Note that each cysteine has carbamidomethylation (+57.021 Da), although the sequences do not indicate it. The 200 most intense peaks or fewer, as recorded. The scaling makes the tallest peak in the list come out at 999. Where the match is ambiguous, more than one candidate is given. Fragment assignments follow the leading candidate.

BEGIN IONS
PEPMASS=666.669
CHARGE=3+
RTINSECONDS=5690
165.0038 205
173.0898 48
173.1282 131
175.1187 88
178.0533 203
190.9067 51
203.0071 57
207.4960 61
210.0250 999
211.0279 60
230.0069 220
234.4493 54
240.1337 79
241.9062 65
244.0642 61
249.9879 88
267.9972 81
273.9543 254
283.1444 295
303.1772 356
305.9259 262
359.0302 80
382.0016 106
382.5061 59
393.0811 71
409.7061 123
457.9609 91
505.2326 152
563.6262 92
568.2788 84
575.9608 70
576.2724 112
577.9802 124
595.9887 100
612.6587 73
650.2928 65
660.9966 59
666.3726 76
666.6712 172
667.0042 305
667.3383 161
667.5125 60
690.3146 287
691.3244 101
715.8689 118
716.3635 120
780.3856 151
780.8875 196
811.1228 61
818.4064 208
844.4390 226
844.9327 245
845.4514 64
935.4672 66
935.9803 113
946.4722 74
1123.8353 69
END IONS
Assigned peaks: 175.12 = y1+, 303.18 = y3+, 505.23 = y5+, 576.27 = y6+, 690.31 = y7+, 818.41 = y8+, 409.71 = y8++, 946.47 = y9+, 715.87 = y13++, 780.39 = y14++, 844.44 = y15++, 568.28 = b4+, 283.14 = a2+, 661.00 = prec-NH3+++, 666.67 = prec+++, 667.00 = prec+++ M+1, 667.34 = prec+++ M+2, 691.32 = y7+ M+1, 780.89 = y14++ M+1
Possible peptides:
  YFKELEELQKNASN(deam)GAR 0.99
Mods: deamidation on N14 | Formula: C87H136N24O30 | Monoisotopic mass: 1996.9854 Da | Cleavages seen: 10 of 16 | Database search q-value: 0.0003 | Observed mass: 1996.985 Da | Residues the ladder does not order: Y1-F2, L5-L8, S13-N14, G15-A16

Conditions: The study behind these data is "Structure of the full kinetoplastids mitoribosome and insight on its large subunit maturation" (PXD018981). Species in the dataset: Leishmania tarentolae and Trypanosoma cruzi cruzi. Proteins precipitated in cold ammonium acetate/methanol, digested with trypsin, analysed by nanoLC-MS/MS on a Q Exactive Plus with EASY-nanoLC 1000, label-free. Proteolysis: trypsin.